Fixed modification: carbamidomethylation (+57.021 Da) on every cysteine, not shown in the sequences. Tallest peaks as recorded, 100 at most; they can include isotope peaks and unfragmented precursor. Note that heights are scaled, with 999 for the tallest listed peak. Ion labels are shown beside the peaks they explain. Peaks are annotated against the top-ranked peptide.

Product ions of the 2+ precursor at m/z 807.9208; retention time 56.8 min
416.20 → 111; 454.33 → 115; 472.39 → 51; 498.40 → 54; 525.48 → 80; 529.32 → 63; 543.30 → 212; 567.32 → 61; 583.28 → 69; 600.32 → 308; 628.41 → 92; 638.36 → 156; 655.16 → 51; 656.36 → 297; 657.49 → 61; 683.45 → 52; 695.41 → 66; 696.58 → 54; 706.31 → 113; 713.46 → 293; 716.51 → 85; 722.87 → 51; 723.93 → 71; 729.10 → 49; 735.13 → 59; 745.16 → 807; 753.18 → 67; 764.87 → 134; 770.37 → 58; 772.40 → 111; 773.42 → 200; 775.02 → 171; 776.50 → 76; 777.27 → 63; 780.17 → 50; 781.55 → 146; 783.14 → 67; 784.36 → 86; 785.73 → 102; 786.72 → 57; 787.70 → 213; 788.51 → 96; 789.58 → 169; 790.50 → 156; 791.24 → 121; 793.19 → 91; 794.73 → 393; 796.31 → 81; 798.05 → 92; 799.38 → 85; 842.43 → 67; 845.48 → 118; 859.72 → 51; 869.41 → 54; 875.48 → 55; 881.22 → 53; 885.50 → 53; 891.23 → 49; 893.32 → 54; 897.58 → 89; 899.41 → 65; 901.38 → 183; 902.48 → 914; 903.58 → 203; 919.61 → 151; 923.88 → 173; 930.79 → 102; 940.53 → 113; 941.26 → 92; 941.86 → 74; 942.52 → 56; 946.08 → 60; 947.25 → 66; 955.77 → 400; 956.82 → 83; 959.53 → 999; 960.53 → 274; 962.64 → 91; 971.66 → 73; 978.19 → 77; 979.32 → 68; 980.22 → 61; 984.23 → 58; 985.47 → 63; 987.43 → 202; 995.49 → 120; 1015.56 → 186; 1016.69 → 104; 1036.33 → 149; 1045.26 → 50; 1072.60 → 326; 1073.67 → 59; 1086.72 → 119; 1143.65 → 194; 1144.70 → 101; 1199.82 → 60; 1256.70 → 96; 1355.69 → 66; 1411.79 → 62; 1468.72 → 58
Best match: unassigned
Precursor neutral mass: 1613.827 Da

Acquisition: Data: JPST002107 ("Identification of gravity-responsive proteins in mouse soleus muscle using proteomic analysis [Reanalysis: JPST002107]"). Organism(s): Mus musculus. Proteomic study of mouse soleus muscle under altered gravity (spaceflight, hypergravity and hindlimb unloading) to find gravity-responsive proteins linked to muscle and bone loss. Muscles from male C57BL/6J mice were analysed against matched controls, and soluble and insoluble protein fractions appear to have been measured separately. The peptides result from digestion with trypsin. These spectra were measured on LTQ Orbitrap Elite. Low-resolution MS/MS; allow 0.5 m/z on fragment masses.